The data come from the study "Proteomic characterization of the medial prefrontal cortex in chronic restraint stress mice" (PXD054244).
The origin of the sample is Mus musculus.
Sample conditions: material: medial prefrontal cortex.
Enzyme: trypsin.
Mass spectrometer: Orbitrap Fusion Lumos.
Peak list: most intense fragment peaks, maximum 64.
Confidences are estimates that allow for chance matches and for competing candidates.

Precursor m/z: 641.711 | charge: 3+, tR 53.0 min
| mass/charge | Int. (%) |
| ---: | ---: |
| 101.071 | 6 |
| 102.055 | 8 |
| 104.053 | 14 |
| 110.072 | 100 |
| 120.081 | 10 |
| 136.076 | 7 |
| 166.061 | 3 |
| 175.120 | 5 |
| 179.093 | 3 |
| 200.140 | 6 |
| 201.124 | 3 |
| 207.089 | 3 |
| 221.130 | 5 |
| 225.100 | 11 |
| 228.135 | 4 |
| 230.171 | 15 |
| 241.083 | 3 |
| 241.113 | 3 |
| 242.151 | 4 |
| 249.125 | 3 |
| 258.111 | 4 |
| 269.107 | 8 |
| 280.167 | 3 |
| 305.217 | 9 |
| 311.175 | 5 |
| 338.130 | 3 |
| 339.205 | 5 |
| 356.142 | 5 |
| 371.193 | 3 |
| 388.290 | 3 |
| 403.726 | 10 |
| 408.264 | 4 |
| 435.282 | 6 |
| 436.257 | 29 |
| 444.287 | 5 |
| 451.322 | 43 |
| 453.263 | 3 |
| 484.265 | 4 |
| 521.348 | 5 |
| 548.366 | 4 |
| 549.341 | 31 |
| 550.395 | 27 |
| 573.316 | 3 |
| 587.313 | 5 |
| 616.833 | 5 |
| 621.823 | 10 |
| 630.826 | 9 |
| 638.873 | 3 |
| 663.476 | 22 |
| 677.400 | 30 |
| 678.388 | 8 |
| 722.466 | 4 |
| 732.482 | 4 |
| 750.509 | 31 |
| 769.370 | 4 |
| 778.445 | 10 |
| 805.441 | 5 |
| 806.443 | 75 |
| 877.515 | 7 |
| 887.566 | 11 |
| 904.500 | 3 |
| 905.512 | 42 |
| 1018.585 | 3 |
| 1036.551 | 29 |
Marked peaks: 110.072 (Imm-H); 806.443 (b4); 451.322 (y1); 905.512 (b5); 549.341 (b2); 750.509 (y4); 677.400 (b3); 436.257 (b1); 1036.551 (b6); 550.395 (y2); 663.476 (y3); 104.053 (Imm-M); 225.100 (int(HS)); 887.566 (y5); 621.823 (b8-H2O^2+); 778.445 (a4); 630.826 (b8^2+); 305.217 (intact tag); 102.055 (Imm-E); 269.107 (int(MH)); 877.515 (a5); 101.071 (Imm-Q); 435.282 (y5-H2O^2+); 444.287 (y5^2+); 587.313 (b7^2+); 521.348 (a2); 356.142 (int(MHS)); 408.264 (a1); 258.111 (int(QE)); 242.151 (int(IQ)); 207.089 (int(HS-H2O)); 241.113 (int(MH-CO)); 201.124 (int(SL)); 338.130 (int(MHS-H2O)); 371.193 (int(IQE))
Candidate sequences:
* (+304.21)-MIQEVMHSLVK(+304.21) (0.99)
Molecular formula: C73[13C]14H149N17[15N]4O22S2 | Share of listed intensity explained: 81% | Cleavages seen: 10 of 10 | From protein: Exocyst complex component 2 (Exoc2, Q9D4H1) | Measured neutral mass: 1922.111 Da | Order not fixed by the main ion series: none